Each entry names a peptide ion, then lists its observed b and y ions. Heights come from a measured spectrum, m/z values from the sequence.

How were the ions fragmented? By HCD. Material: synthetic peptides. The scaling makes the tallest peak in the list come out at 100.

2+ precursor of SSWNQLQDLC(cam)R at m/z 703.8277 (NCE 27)
175.071[6] [b2],
175.119[21] [y1],
335.150[31] [y2],
361.151[8] [b3],
448.234[27] [y3],
466.735[4] [y7 2+],
475.194[15] [b4],
523.756[5] [y8 2+],
563.261[58] [y4],
603.252[16] [b5],
616.796[24] [y9 2+],
660.312[3] [y10 2+],
691.319[100] [y5],
716.336[11] [b6],
804.403[90] [y6],
844.395[3] [b7],
932.462[46] [y7],
959.422[2] [b8],
1046.505[63] [y8],
1072.506[2] [b9],
1232.584[7] [y9]

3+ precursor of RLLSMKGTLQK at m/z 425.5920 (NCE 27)
147.113[41] [y1],
270.192[5] [b2],
275.171[9] [y2],
337.713[16] [y6 2+],
383.277[24] [b3],
388.255[8] [y3],
393.736[7] [b7 2+],
403.234[4] [y7 2+],
444.260[16] [b8 2+],
470.309[59] [b4],
489.303[10] [y4],
500.802[17] [b9 2+],
546.325[100] [y5],
564.832[19] [b10 2+],
601.349[97] [b5],
674.420[31] [y6],
729.444[12] [b6],
786.465[4] [b7],
805.460[4] [y7]

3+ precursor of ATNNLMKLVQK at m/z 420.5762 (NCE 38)
147.113[100] [y1],
173.092[42] [b2],
244.166[10] [y4 2+],
275.171[65] [y2],
308.213[3] [y5 2+],
373.733[7] [y6 2+],
374.240[76] [y3],
401.178[5] [b4],
430.275[6] [y7 2+],
487.324[83] [y4],
514.262[4] [b5],
544.318[5] [y9 2+],
615.419[60] [y5],
746.459[71] [y6],
859.543[25] [y7],
973.586[11] [y8]

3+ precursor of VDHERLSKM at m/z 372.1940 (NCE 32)
150.058[77] [y1],
215.103[14] [b2],
278.153[28] [y2],
319.156[9] [b5 2+],
352.162[10] [b3],
365.185[9] [y3],
382.210[10] [y6 2+],
419.214[8] [b7 2+],
450.740[90] [y7 2+],
483.262[14] [b8 2+],
508.253[51] [y8 2+],
634.370[31] [y5],
637.305[5] [b5],
763.413[100] [y6],
837.421[6] [b7]

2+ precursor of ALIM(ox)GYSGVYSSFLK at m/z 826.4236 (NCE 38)
147.113[31] [y1],
185.128[100] [b2],
260.197[35] [y2],
298.213[47] [b3],
407.265[25] [y3],
445.248[5] [b4],
494.297[31] [y4],
502.269[1] [b5],
581.329[39] [y5],
744.393[37] [y6],
809.386[1] [b8],
843.461[5] [y7],
900.483[16] [y8],
908.455[1] [b9],
987.515[29] [y9],
1150.578[8] [y10],
1207.599[26] [y11],
1354.635[5] [y12],
1467.719[1] [y13]

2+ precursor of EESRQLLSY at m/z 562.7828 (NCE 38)
182.081[100] [y1],
259.092[4] [b2],
269.113[67] [y2],
315.646[2] [b5 2+],
502.226[20] [b4],
630.284[39] [b5],
743.368[58] [b6],
779.441[2] [y6],
856.452[29] [b7],
866.473[14] [y7],
943.484[9] [b8],
995.516[2] [y8]

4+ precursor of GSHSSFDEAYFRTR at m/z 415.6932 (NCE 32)
145.061[1] [b2],
175.119[18] [y1],
216.638[3] [y3 2+],
276.167[9] [y2],
282.120[12] [b3],
290.172[14] [y4 2+],
359.643[2] [b7 2+],
369.152[8] [b4],
371.703[51] [y5 2+],
407.222[100] [y6 2+],
432.268[1] [y3],
456.184[8] [b5],
471.743[96] [y7 2+],
529.257[93] [y8 2+],
579.336[4] [y4],
602.791[4] [y9 2+],
603.252[5] [b6],
689.823[1] [y11 2+],
718.279[7] [b7],
742.399[3] [y5],
813.437[1] [y6],
847.322[1] [b8]

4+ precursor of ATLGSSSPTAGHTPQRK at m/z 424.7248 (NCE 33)
147.113[6] [y1],
173.092[37] [b2],
216.140[2] [y3 2+],
264.666[8] [y4 2+],
303.214[4] [y2],
315.190[6] [y5 2+],
343.198[5] [b4],
364.868[16] [y10 3+],
383.720[12] [y6 2+],
412.230[19] [y7 2+],
431.272[4] [y3],
447.749[26] [y8 2+],
498.273[48] [y9 2+],
517.262[3] [b6],
517.262[3] [b16 3+],
528.325[100] [y4],
546.799[63] [y10 2+],
590.315[12] [y11 2+],
604.294[3] [b7],
629.373[44] [y5],
633.310[2] [b14 2+],
633.831[8] [y12 2+],
677.347[9] [y13 2+],
705.858[16] [y14 2+],
766.432[13] [y6],
823.453[24] [y7],
894.490[18] [y8],
995.538[9] [y9],
1092.591[9] [y10]

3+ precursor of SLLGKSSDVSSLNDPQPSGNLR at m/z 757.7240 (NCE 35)
175.119[31] [y1],
201.123[29] [b2],
288.203[3] [y2],
314.207[5] [b3],
322.180[12] [y6 2+],
434.735[14] [y8 2+],
459.267[7] [y4],
546.299[11] [y5],
643.352[100] [y6],
771.411[10] [y7],
788.415[9] [b8],
843.408[7] [y16 2+],
868.464[79] [y8],
887.483[9] [b9],
983.490[6] [y9],
1061.547[8] [b11],
1097.533[7] [y10]

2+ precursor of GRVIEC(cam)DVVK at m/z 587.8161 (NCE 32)
147.113[34] [y1],
214.130[3] [b2],
246.181[25] [y2],
278.166[2] [b5 2+],
313.198[1] [b3],
345.250[10] [y3],
358.181[2] [b6 2+],
415.695[14] [b7 2+],
426.282[6] [b4],
460.277[1] [y4],
465.229[3] [b8 2+],
514.763[1] [b9 2+],
555.325[12] [b5],
559.305[1] [y9 2+],
620.307[3] [y5],
715.356[4] [b6],
749.350[4] [y6],
830.383[100] [b7],
862.434[4] [y7],
929.451[55] [b8],
961.502[4] [y8],
1028.519[29] [b9]